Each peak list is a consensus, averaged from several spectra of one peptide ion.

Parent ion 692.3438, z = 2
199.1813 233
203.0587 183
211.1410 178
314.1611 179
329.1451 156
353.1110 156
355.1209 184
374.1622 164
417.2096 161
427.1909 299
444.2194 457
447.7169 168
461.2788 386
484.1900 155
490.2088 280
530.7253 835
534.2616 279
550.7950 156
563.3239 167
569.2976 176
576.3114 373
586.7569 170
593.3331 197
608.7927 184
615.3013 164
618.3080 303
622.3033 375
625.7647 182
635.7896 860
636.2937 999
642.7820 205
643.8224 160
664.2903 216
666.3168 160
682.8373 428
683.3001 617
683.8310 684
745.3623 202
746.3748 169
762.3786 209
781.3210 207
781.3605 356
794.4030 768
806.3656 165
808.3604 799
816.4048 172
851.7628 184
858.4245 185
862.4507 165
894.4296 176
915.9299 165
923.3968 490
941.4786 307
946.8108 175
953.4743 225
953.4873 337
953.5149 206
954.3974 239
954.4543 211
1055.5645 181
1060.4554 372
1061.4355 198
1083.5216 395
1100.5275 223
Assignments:
| m/z | ion |
|---|---|
| 622.3033 | y5 |
| 808.3604 | y7 |
| 923.3968 | y8 |
| 1060.4554 | y9 |
| 530.7253 | y9(2+) |
| 635.7896 | y11(2+) |
| 211.1410 | b2 |
| 461.2788 | b4 |
| 576.3114 | b5 |
| 762.3786 | b7 |
| 683.8310 | precursor-NH3(2+) |
| 534.2616 | internal PIHDA |
| 636.2937 | y11(2+) iso1 |
Candidate sequences: {"LPIHDADFGWGR": "very high, 99%"}
Modifications: none; Calculated mass: 1382.6731 Da; Intensity explained: 37%; Bond coverage: 6 of 11

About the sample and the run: Source organism: Zea mays. Fragmentation = CID.